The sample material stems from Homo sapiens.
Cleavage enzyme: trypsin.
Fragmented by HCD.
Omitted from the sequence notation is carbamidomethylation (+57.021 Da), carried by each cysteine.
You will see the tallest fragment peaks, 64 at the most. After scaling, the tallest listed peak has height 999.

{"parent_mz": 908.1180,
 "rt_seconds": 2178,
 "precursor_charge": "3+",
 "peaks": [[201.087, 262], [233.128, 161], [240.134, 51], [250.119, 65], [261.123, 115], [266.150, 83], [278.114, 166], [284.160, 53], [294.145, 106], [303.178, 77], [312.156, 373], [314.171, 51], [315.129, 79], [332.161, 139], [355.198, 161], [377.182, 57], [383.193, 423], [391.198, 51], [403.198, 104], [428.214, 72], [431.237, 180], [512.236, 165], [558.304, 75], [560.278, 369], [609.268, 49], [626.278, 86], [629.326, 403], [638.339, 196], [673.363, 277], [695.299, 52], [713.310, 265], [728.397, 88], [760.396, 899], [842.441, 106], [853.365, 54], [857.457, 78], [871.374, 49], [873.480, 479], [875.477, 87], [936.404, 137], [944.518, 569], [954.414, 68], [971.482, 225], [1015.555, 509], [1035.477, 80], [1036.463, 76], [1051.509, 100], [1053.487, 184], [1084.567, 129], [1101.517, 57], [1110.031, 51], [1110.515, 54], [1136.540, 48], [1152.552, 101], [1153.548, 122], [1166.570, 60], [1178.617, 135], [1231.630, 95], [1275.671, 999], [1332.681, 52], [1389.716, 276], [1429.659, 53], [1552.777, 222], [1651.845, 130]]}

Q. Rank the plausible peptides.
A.
1) [Gln->pyro-Glu]-QSLAENSGTTVVYNPYAALSIEQQR	0.99

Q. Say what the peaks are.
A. 201.087 (int. AE) | 233.128 (int. PY-CO) | 250.119 (int. YN-CO) | 261.123 (int. PY) | 278.114 (int. YN) | 284.160 (a3) | 294.145 (b3-H2O) | 303.178 (y2) | 312.156 (b3) | 314.171 (int. LAE) | 315.129 (int. AEN) | 332.161 (int. PYA) | 355.198 (a4) | 377.182 (int. VYN) | 383.193 (b4) | 403.198 (int. PYAA) | 428.214 (int. LAEN) | 431.237 (y3) | 512.236 (b5) | 560.278 (y4) | 626.278 (b6) | 638.339 (y11(2+)) | 673.363 (y5) | 695.299 (b7-H2O) | 713.310 (b7) | 760.396 (y6) | 853.365 (b9-H2O) | 871.374 (b9) | 873.480 (y7) | 944.518 (y8) | 954.414 (b10-H2O) | 1015.555 (y9) | 1053.487 (b11-H2O) | 1152.552 (b12-H2O) | 1153.548 (b12-NH3) | 1178.617 (y10) | 1275.671 (y11) | 1389.716 (y12) | 1429.659 (b14-H2O) | 1552.777 (y13) | 1651.845 (y14)